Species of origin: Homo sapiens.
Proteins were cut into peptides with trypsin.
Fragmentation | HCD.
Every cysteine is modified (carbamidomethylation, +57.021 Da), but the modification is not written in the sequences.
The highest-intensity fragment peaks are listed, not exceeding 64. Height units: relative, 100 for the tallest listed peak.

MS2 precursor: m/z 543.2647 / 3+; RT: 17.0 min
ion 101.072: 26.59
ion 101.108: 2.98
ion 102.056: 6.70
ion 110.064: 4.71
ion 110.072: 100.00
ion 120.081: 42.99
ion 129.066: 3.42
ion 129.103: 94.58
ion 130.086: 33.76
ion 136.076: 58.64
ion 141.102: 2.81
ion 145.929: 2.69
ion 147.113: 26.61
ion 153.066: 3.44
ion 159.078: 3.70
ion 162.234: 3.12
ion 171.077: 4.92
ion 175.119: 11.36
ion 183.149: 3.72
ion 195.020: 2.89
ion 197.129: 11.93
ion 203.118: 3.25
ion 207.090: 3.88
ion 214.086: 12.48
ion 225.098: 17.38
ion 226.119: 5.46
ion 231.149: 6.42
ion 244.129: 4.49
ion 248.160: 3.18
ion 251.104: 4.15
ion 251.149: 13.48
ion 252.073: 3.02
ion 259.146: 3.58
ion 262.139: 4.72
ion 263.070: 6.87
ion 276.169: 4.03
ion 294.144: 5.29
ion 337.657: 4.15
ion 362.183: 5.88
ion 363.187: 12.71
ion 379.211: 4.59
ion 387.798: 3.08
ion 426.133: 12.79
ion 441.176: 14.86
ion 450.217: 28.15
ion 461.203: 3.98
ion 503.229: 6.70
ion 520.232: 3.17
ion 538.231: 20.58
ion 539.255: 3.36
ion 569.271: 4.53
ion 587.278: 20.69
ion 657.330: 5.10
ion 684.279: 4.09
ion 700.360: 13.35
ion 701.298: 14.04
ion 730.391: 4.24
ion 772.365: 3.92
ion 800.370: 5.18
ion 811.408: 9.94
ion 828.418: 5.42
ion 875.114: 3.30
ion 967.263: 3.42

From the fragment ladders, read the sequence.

Converting the precursor at m/z 543.2647 (3+) to neutral mass gives 1626.772 Da.

y series (read from the C-terminus; start 19.018, water plus a proton):
y1 147.113: +128.095 = K
y2 262.139: +115.026 = D
y3 363.187: +101.048 = T
y4 450.217: +87.030 = S
y5 587.278: +137.061 = H
y6 700.360: +113.082 = L/I
y7 828.418: +128.058 = Q
The gap from the last y ion to the whole peptide (MH+) is 799.36, which corresponds to residues left unassigned

b series, read from the N-terminus, starting from a proton (1.007):
b2 276.169: +275.162 = a gap, perhaps F + K
b4 538.231: +262.062 = a gap, perhaps D + M(+15.99), or M + M
b5 701.298: +163.067 = Y
b6 800.370: +99.072 = V

Combined: (275.162 Da)(262.062 Da)YVQLHSTDK. These steps give only the mass of each gap. I and L are not distinguished.

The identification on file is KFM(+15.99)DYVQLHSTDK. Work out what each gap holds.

Gap 275.162 -> KF (275.163)
Gap 262.062 -> M(+15.99)D (262.062)
The whole peptide comes to 1626.771 Da, against 1626.772 measured.

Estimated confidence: 0.99
Peak assignments: 101.072 imm Q; 101.108 a1; 110.072 imm H; 120.081 imm F; 129.103 y1-H2O; 130.086 y1-NH3; 136.076 imm Y; 147.113 y1; 225.098 HS internal; 244.129 y2-H2O; 251.149 LH internal; 259.146 b2-NH3; 262.139 y2; 263.070 M(+15.99)D internal; 276.169 b2; 294.144 y5^2; 363.187 y3; 379.211 QLH internal; 426.133 M(+15.99)DY internal; 450.217 y4; 538.231 b4; 569.271 y5-H2O; 587.278 y5; 684.279 b5-NH3; 700.360 y6; 701.298 b5; 772.365 a6; 800.370 b6; 828.418 y7